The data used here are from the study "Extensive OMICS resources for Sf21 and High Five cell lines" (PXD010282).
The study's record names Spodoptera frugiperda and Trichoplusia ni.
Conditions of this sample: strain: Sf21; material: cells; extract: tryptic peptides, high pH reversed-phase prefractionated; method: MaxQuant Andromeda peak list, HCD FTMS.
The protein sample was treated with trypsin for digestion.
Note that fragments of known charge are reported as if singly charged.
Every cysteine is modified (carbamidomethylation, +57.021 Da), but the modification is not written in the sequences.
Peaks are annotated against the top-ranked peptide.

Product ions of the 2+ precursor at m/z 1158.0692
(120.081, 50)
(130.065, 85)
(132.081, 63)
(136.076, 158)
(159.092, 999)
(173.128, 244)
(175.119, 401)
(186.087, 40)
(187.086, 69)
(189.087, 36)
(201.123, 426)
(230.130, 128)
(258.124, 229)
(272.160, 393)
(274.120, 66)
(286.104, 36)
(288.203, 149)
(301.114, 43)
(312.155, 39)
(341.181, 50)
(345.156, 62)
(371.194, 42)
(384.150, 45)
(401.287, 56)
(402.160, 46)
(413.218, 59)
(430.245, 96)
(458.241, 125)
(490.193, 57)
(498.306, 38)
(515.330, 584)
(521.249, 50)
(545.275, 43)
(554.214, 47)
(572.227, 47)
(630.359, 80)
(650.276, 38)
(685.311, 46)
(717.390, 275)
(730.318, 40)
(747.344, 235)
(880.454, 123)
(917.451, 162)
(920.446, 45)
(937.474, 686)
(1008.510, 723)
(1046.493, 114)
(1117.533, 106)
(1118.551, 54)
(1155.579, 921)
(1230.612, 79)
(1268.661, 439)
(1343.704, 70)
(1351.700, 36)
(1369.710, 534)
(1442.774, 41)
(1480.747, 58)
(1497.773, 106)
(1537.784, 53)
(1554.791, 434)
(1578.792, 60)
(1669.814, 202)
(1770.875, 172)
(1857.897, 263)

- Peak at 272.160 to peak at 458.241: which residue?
  The gap comes to 186.081. The residue that fits is tryptophan (W), residue mass 186.079.

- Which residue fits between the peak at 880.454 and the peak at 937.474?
  The difference is 57.020, which corresponds to glycine (G), residue mass 57.021.

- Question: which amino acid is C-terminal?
  R = arginine.

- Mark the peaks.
  y1: 175.119
y2: 288.203
y3: 401.287
y4: 515.330
y5: 630.359
y6: 717.390
y7: 880.454
y8: 937.474
y9: 1008.510
y10: 1155.579
y11: 1268.661
y12: 1369.710
y13: 1497.773
y14: 1554.791
y15: 1669.814
y16: 1770.875
y17: 1857.897
b2: 201.123
b3: 272.160
b4: 458.241
b5: 545.275
y4-NH3: 498.306
y8-NH3: 920.446
y12-H2O: 1351.700
y13-NH3: 1480.747
a2: 173.128
a4: 430.245
internal GQ: 186.087
internal ST: 189.087
internal AW-CO: 230.130
internal AW: 258.124
internal WS: 274.120
internal DGQ: 301.114
internal AWS: 345.156
internal TDGQ: 402.160
internal WSTD: 490.193
imm F: 120.081
imm Y: 136.076
imm W: 159.092

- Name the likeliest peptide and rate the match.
    SLAWSTDGQTLFAGYSDNIIR 99%

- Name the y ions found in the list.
  y1, y2, y3, y4, y5, y6, y7, y8, y9, y10, y11, y12, y13, y14, y15, y16 and y17.

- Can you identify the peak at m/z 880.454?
  At m/z 880.454: y7, corresponding to the last 7 residues (YSDNIIR), charge 1+.

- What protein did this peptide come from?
  Small ribosomal subunit protein RACK1 (LOC118272196, A0A2H1WAA4, Spodoptera frugiperda), residues 290 to 310.